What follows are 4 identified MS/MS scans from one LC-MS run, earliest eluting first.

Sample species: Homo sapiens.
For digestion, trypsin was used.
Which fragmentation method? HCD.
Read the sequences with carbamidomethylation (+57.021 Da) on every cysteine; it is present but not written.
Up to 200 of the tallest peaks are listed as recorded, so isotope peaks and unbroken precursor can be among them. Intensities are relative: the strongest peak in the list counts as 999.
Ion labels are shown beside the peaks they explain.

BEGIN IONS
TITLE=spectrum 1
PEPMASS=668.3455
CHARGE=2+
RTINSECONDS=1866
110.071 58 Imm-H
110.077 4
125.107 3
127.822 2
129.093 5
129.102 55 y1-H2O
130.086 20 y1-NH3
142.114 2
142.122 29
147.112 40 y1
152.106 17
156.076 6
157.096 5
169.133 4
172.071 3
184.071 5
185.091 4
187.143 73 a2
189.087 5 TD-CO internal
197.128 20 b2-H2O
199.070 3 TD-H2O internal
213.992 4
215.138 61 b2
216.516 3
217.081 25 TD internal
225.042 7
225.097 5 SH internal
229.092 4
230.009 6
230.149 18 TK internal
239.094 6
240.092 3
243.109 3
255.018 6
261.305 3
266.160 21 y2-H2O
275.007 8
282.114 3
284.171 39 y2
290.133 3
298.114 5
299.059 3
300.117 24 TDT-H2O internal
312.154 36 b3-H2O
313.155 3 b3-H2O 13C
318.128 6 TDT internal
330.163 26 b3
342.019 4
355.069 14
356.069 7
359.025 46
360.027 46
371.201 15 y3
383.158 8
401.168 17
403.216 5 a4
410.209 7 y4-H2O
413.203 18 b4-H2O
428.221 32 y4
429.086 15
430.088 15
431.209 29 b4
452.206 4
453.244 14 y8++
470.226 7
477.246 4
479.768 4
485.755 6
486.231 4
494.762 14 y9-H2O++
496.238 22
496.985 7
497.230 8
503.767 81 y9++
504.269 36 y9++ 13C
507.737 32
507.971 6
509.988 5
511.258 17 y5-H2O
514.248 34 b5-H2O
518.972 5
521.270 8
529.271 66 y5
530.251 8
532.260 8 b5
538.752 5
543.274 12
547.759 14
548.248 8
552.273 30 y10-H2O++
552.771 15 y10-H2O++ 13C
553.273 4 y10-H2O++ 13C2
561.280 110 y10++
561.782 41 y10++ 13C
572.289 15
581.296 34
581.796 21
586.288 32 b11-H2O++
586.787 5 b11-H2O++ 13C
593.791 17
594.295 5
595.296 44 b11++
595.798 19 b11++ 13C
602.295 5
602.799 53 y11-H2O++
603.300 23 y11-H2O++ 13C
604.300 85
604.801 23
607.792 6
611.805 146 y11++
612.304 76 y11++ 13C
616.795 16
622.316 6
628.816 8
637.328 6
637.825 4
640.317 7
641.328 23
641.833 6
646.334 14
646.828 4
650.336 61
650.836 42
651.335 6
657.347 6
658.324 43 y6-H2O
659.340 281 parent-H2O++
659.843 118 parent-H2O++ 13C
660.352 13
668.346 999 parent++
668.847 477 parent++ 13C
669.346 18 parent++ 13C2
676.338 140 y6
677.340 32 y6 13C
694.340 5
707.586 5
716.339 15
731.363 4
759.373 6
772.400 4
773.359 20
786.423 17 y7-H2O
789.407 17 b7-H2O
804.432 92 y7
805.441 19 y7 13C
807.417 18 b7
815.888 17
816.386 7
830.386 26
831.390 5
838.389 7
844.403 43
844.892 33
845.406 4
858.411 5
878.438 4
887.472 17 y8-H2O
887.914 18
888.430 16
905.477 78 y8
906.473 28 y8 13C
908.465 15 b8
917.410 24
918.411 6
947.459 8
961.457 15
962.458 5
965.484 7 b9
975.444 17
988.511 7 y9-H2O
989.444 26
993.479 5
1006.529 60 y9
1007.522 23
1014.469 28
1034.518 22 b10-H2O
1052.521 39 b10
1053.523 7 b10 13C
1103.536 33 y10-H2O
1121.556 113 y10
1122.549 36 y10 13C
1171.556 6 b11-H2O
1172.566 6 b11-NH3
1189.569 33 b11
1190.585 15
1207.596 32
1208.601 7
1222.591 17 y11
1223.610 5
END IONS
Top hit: LTDTTKFTGSHK (prob. 99%)

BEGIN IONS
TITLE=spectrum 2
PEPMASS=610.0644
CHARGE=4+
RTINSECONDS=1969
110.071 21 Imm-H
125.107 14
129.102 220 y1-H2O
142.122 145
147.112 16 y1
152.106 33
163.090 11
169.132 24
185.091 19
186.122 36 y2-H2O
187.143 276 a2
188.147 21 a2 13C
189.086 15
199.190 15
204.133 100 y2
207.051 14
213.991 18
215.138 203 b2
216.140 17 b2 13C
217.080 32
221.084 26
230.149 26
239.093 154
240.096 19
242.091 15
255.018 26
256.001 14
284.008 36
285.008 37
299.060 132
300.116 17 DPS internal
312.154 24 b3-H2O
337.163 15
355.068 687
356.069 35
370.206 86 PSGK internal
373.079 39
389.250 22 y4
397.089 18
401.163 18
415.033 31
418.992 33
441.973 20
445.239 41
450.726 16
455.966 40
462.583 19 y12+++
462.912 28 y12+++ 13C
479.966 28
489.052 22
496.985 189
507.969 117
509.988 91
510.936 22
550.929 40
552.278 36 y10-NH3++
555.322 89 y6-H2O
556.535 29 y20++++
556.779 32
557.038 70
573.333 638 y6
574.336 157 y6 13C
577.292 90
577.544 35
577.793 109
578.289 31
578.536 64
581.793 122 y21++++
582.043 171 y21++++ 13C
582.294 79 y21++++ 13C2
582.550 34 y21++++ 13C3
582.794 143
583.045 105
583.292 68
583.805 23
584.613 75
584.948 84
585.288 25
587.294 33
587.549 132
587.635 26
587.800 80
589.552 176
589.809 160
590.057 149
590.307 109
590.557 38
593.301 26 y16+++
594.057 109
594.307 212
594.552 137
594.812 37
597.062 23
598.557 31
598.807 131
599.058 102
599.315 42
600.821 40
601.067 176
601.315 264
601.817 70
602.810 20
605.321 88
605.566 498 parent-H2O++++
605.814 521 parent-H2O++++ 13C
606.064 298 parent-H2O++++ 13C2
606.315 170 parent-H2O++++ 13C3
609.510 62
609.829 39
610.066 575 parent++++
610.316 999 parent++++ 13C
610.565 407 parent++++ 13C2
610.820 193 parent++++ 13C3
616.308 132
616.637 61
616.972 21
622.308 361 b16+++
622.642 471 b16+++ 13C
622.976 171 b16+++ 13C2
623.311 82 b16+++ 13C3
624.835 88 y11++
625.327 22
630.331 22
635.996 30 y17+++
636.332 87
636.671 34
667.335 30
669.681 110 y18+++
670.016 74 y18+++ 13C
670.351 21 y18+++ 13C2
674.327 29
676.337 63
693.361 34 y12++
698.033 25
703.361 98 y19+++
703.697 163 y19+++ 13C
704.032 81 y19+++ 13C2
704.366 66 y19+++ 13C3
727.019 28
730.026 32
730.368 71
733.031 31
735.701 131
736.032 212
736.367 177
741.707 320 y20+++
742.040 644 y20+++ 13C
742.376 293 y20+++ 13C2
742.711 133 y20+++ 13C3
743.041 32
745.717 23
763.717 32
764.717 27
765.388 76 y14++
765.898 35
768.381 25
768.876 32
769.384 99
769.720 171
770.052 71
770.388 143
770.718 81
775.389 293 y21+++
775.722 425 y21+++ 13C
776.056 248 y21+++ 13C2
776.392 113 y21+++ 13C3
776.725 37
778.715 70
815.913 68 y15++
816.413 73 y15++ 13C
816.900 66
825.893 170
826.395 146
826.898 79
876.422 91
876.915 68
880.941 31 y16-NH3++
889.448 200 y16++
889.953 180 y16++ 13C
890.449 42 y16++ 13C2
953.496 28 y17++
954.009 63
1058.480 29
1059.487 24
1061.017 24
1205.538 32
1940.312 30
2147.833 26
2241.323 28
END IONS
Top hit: LTDTTKFTGSHKERFDPSGKGK (prob. 99%)

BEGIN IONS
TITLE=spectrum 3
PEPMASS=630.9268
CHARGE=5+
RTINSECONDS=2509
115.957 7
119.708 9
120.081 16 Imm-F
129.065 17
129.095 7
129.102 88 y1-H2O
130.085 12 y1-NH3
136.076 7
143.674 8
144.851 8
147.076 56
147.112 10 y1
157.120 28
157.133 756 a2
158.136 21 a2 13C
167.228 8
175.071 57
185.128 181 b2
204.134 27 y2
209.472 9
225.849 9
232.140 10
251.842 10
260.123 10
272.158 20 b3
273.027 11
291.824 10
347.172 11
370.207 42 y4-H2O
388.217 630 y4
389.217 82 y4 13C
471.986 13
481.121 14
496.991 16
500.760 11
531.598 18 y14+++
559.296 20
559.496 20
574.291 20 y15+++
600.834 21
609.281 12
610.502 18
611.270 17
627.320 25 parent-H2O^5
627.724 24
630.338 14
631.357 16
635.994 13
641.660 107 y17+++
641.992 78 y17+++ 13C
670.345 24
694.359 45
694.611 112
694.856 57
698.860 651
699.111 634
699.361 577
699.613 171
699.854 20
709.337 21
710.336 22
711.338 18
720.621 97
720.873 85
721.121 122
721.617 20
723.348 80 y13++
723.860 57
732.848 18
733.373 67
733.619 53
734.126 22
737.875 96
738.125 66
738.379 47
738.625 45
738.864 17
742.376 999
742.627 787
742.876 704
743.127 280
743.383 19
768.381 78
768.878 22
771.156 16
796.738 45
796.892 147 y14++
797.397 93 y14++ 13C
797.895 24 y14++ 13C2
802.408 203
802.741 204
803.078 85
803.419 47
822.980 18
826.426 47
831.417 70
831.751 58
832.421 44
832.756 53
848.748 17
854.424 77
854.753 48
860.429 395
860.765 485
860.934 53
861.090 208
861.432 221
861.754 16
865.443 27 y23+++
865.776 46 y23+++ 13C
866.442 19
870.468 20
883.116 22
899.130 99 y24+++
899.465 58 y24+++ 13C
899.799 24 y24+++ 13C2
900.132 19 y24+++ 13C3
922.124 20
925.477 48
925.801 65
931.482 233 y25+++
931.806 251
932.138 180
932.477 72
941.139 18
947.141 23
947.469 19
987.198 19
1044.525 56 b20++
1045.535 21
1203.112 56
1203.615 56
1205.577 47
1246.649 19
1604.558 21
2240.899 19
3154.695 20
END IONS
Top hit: AISSPTVSRLTDTTKFTGSHKERFDPSGK (prob. 90%)

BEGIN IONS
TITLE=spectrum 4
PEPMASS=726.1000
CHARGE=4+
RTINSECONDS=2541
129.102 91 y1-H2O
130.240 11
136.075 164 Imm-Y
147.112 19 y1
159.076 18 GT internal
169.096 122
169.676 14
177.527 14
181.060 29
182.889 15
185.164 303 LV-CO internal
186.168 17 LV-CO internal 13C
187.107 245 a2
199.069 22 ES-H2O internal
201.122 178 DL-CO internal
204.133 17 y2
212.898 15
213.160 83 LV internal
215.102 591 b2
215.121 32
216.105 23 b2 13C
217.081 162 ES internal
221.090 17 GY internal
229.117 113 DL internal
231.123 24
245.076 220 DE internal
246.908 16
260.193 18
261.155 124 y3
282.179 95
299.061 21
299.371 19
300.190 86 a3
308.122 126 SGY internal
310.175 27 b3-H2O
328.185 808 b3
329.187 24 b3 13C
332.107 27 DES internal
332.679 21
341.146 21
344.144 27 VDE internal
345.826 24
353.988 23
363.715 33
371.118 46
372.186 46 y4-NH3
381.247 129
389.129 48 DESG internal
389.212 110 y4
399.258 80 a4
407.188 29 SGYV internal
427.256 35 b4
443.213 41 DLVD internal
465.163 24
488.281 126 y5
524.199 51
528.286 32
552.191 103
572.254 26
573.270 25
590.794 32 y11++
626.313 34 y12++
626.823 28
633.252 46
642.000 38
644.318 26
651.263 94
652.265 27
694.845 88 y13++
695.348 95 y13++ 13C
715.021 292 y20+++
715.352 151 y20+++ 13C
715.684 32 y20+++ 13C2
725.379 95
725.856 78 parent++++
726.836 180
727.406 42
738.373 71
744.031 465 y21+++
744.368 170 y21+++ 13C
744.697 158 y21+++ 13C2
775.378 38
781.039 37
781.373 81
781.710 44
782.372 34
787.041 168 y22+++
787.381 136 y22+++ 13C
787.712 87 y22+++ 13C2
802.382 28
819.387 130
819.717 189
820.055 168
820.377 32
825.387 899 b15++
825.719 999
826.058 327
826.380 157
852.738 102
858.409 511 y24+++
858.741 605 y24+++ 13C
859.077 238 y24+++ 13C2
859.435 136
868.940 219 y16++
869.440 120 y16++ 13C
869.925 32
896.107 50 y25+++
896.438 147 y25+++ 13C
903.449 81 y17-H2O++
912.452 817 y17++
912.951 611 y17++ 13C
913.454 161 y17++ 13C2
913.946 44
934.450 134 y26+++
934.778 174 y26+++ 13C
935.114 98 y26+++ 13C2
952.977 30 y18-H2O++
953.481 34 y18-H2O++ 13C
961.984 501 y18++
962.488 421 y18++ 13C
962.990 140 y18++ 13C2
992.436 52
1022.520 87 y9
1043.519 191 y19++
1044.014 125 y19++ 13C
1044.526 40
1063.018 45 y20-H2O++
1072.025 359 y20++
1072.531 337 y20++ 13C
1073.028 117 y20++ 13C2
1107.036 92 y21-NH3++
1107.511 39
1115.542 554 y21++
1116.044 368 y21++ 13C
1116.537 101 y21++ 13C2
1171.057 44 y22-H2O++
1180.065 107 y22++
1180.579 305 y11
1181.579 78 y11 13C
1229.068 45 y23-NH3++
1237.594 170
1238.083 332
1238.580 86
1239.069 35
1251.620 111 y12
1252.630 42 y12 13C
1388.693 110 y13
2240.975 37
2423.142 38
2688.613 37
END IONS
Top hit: VDLVDESGYVSGYKHAGTYDQKVQGGK selected as M+1 (prob. 90%)